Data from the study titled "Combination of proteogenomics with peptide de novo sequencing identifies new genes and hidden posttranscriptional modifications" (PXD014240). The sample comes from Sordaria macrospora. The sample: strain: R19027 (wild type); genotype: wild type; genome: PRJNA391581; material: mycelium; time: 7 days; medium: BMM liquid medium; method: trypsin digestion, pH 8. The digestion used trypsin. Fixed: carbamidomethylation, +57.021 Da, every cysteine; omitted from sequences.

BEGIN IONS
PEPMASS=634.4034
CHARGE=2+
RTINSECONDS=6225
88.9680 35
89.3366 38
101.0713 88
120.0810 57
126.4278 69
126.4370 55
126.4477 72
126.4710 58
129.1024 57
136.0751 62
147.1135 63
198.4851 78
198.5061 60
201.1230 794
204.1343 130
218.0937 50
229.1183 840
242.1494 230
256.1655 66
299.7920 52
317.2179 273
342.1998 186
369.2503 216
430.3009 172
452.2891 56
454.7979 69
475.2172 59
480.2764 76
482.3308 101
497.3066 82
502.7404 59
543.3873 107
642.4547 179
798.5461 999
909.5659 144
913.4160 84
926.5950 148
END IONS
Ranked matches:
- DLLQGVVLILGK, 0.99
Modified residues: none
Elemental formula: C59H106N14O16
Calculated mass: 1266.7911 Da
Error: +0.9 ppm
Share of listed intensity explained: 76%
Bonds covered: 9 of 11
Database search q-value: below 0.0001
Protein match: Protein HIR (SMACR_07126, A0A8S8ZRG7)
Protein's organism: Sordaria macrospora
Neutral mass: 1266.792 Da
Order not shown by the fragments: D1-L2, G5-V6
Peak labels:
- Imm-Q, 101.0713
- y1-H2O, 129.1024
- y1, 147.1135
- a2, 201.1230
- y2, 204.1343
- b2, 229.1183
- LQ internal, 242.1494
- GVV internal, 256.1655
- y3, 317.2179
- b3, 342.1998
- GVVL internal, 369.2503
- y4, 430.3009
- y5, 543.3873
- y6, 642.4547
- y8, 798.5461
- y9, 926.5950